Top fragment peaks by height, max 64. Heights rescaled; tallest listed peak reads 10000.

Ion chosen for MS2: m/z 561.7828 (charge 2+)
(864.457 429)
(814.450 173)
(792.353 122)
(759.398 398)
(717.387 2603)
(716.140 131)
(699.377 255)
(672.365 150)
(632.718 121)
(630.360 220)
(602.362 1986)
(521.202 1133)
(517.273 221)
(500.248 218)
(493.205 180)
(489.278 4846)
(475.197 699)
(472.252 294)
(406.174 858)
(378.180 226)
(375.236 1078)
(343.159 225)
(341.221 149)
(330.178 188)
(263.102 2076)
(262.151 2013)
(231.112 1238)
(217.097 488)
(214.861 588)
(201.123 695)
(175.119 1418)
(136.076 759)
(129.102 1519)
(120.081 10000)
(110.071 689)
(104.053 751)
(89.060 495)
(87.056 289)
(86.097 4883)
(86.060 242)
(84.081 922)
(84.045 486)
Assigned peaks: y1 at 175.119, y2 at 262.151, y3 at 375.236, y4 at 489.278, y5 at 602.362, y6 at 717.387, y7 at 864.457, b3 at 406.174, b4 at 521.202, y4-NH3 at 472.252, y6-H2O at 699.377, a1 at 84.045, a2 at 231.112, a3 at 378.180, a4 at 493.205, int IS at 201.123, int FD at 263.102, int INI at 341.221, int DIN at 343.159, imm L/I at 86.097, imm N at 87.056, imm F at 120.081
Assignment: [Gln->pyro-Glu]-QFFDINISR
Est. probability: 0.99
Runners-up: none
PTMs: cyclisation to pyroglutamate on the N-terminus | Elemental formula: C52H75N13O15 | Calculated monoisotopic mass: 1121.5506 Da | Explained intensity: 80% | Backbone bonds with an ion: 7 of 8 | Source protein: mRNA-capping enzyme (Rngtt, O55236) | Residues: 414-422 | Species: Mus musculus | Precursor neutral mass: 1121.551 Da
Probable second peptide in the scan: IQIVTQMLELVENR/3 at m/z 562.65, with y4 at 517.273, y5 at 630.360, y6 at 759.398, b7 at 814.450

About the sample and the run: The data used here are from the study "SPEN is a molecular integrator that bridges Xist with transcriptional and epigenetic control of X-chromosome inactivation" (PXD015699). The biological source of the sample is Mus musculus. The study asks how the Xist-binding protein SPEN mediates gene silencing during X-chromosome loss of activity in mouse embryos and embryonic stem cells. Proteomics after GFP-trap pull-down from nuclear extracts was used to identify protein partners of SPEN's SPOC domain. Sample details: material: nuclear extract; extract: GFP-trap immunoprecipitate. Enzyme used for proteolysis: trypsin. Peptides were fragmented with HCD and the spectra were recorded on Q Exactive HF-X.